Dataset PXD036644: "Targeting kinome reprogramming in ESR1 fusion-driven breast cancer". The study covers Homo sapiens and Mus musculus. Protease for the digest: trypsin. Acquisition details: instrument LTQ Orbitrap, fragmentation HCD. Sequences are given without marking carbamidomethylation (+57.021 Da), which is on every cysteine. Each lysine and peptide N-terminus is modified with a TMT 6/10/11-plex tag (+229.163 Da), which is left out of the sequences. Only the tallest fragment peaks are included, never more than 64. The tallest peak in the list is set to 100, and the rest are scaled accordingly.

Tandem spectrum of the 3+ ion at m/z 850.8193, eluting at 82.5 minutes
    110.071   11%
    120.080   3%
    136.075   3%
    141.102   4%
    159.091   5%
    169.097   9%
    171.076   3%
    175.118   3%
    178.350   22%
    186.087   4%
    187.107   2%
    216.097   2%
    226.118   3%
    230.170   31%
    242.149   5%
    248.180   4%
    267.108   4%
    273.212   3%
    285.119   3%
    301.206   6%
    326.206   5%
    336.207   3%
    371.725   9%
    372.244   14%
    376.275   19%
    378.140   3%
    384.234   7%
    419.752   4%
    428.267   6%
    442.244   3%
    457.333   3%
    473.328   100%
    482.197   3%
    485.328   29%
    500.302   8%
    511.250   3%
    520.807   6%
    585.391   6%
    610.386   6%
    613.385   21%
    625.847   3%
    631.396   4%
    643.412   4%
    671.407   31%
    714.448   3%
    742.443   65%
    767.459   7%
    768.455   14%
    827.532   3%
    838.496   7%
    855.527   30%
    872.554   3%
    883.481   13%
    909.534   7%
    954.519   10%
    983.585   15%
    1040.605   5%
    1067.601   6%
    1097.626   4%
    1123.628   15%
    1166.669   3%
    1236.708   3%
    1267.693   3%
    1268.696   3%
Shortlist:
* AALWALQGGTSVVIAN[Deamidated]GTHPK	0.99
Mods: deamidation on N16; Elemental formula: C110[13C]8H190N28[15N]2O32; Precursor error: -0.4 ppm; Explained intensity: 72%; Bonds covered: 17 of 20; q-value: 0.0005; Measured neutral mass: 2549.436 Da; Stretches of unproven order: T10-V12, G17-T18
Fragment assignments: 473.33 = y2+; 742.44 = b5+; 230.17 = cleaved tag; 671.41 = b4+; 855.53 = b6+; 485.33 = b3+; 376.28 = y1+; 983.59 = b7+; 372.24 = b2+; 768.46 = y5+; 883.48 = y6+; 110.07 = immonium H; 954.52 = y7+; 169.10 = int. SV-H2O; 301.21 = b1+; 610.39 = y3+; 1067.60 = y8+; 242.15 = int. LQ; 1040.61 = b8+; 159.09 = immonium W; 643.41 = a4+; 1097.63 = b9+; 186.09 = int. QG; 442.24 = y6++; 1268.70 = b11-H2O+ M+1; 1166.67 = y9+; 714.45 = a5+; 457.33 = a3+; 827.53 = a6+; 1267.69 = b11-H2O+; 273.21 = a1+; 187.11 = int. SV; 216.10 = int. GGT